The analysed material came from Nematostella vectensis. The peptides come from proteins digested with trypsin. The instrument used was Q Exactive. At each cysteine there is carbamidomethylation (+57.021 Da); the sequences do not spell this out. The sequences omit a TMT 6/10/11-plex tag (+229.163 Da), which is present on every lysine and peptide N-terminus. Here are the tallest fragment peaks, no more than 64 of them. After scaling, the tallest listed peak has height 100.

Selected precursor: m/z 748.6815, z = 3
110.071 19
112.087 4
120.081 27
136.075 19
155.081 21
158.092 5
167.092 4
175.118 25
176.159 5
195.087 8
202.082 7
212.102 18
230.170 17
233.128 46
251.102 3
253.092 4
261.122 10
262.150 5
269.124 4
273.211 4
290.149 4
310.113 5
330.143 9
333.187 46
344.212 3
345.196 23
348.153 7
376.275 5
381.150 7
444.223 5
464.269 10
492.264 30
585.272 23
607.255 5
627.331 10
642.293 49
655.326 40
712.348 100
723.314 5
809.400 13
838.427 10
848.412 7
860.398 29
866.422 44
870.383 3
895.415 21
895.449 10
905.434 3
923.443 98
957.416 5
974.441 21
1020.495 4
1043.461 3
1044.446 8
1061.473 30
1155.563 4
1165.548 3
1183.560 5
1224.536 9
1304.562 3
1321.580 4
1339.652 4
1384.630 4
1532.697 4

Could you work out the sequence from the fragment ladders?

The precursor ion (m/z 748.6815, charge 3+) has a neutral mass of 2243.023 Da.

Here is the y series, read from the C-terminus and starting from water plus a proton (19.018):
y1 175.118: +156.100 = R
y2 262.150: +87.032 = S
y3 333.187: +71.037 = A
y5 585.272: +252.085 = a gap that may be D + H (this step gives no order)
y6 642.293: +57.021 = G
y8 860.398: +218.105 = a gap that may be A + F (this step gives no order)
y9 974.441: +114.043 = N
y10 1061.473: +87.032 = S
y11 1224.536: +163.063 = Y
y12 1321.580: +97.044 = P
Last y ion to MH+: 922.45 = an unassigned stretch

b series, N-terminal residue first, counted from a proton (1.007):
b1 345.196: +344.189 = D with the terminal +229.16
b2 492.264: +147.068 = F
b3 655.326: +163.062 = Y
b4 712.348: +57.022 = G
b5 809.400: +97.052 = P
b6 866.422: +57.022 = G
b7 923.443: +57.021 = G
b8 1020.495: +97.052 = P
b9 1183.560: +163.065 = Y
b11 1384.630: +201.070 = a gap that may be N + S (this step gives no order)

The steps fix DFYGPGGPYSN<218.105>G<252.085>ASR, where a mass stands for residues that they leave open.

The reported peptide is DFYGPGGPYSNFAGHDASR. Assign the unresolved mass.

218.105: FA, 218.106 by calculation
252.085: HD, 252.086 by calculation
Peptide mass: 2243.023 Da (calculated).

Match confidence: 0.99
Annotated peaks: 712.348 b4, 923.443 b7, 642.293 y6, 333.187 y3, 233.128 int PY-CO, 866.422 b6, 655.326 b3, 492.264 b2, 1061.473 y10, 860.398 y8, 120.081 Imm-F, 175.118 y1, 345.196 b1, 585.272 y5, 155.081 int GP, 974.441 y9, 110.071 Imm-H, 136.075 Imm-Y, 212.102 int GPG, 230.170 tag ion, 809.400 b5, 627.331 a3, 261.122 int PY, 838.427 a6, 895.449 a7, 464.269 a2, 1224.536 y11, 330.143 int PYS-H2O, 195.087 int GH, 1044.446 y10-NH3, 348.153 int PYS, 202.082 int SN, 381.150 int AGHD, 848.412 b6-H2O, 262.150 y2, 310.113 int GHD, 957.416 y9-NH3, 1183.560 b9, 158.092 y1-NH3, 1321.580 y12, 253.092 int HD, 167.092 int GH-CO, 112.087 Imm-R-NH3, 1155.563 a9, 269.124 int GPGG, 1020.495 b8, 1384.630 b11, 1304.562 y12-NH3, 1043.461 y10-H2O, 905.434 b7-H2O, 251.102 int YS, 1165.548 b9-H2O